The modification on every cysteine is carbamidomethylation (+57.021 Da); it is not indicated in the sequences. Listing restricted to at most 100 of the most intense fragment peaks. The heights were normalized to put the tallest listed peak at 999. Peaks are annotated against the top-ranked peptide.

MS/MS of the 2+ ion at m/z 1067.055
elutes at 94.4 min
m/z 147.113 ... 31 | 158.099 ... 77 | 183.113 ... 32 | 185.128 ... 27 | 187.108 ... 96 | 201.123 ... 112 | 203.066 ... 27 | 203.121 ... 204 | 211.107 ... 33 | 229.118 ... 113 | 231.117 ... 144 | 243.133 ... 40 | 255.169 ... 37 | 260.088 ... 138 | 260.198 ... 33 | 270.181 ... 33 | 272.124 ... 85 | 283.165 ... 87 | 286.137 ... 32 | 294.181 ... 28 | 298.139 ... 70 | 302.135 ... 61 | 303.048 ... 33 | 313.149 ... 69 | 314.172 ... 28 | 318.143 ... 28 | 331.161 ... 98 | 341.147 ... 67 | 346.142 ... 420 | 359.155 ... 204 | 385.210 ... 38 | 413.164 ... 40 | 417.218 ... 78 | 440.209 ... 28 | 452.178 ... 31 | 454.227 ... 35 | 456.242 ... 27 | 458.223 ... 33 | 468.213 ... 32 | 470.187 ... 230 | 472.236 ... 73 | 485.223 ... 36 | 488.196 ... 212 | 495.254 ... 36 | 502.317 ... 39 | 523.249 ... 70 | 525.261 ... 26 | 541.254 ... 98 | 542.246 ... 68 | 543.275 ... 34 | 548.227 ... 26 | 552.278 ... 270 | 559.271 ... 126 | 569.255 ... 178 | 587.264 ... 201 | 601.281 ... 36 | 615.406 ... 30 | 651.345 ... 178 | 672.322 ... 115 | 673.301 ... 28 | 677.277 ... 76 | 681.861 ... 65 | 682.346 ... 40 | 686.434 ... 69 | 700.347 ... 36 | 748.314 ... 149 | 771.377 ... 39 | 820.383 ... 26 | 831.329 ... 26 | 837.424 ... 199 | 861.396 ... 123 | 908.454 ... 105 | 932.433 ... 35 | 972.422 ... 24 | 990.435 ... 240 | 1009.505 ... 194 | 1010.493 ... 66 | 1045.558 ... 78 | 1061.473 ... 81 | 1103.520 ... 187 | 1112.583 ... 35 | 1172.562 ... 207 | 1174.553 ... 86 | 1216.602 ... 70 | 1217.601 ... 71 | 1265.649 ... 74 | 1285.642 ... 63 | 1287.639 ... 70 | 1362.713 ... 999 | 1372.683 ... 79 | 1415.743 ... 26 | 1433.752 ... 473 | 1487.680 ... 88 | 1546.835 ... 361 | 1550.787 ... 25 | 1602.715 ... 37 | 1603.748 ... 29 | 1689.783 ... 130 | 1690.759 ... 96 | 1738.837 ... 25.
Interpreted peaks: {"y1 +K": 147.113, "y2 +L": 260.198, "y4 +EI": 502.317, "y5 +L": 615.406, "y6 +A": 686.434, "y9 +TEE": 1045.558, "y11 +GY": 1265.649, "y12 +P": 1362.713, "y12++": 681.861, "y13 +A": 1433.752, "y14 +I": 1546.835, "b2 +EV": 229.118, "b5 +SDG": 488.196, "b6 +V": 587.264, "b7 +I": 700.347, "b8 +A": 771.377, "y13-H2O": 1415.743, "b2-H2O": 211.107, "b3-H2O": 298.139, "b4-H2O": 413.164, "b5-H2O": 470.187, "b6-H2O": 569.255, "b7-H2O": 682.346, "a2": 201.123, "a6": 559.271, "int. SDG": 260.088, "int. GVI": 270.181, "int. DGV": 272.124, "int. VSD": 302.135, "int. EAL": 314.172, "int. PGY": 318.143, "int. VSDG": 359.155, "int. DGVI": 385.210, "int. PGYTEE": 677.277}
Shortlist:
1. EVSDGVIAPGYTEEALEILK (99%)
Mods: none
Elemental formula: C95H153N21O34
Calculated monoisotopic mass: 2132.0889 Da
Share of listed intensity explained: 45%
Cleavages seen: 12 of 19
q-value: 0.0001
Neutral mass: 2132.095 Da
Order not fixed by the main ion series: E1-V2, S3-G5, G10-Y11, T12-E14, E17-I18
Probably mixed in: MVDVSDDSLYTAWVGSNFK/2 at m/z 1067.50, with b2 231.117, y2 294.181, b3 346.142, y4 495.254, y5 552.278, y6 651.345, y7 837.424, y8 908.454, y9 1009.505, y10 1172.562, y12 1372.683

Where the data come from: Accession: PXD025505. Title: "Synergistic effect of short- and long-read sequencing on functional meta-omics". The study compares short-read, long-read and hybrid metagenomic assemblies for gene and protein prediction. For one human fecal sample from a healthy volunteer, metatranscriptomic and metaproteomic data were used to check the metagenome-based protein predictions. The single metaproteomic run is searched against the predicted protein databases. Experimental condition: organism: human gut metagenome; material: feces; clinical group: healthy; extract: protein fraction from sequential DNA/RNA/protein extraction, in-gel tryptic digest. Proteins were digested with trypsin. Instrument | Q Exactive HF.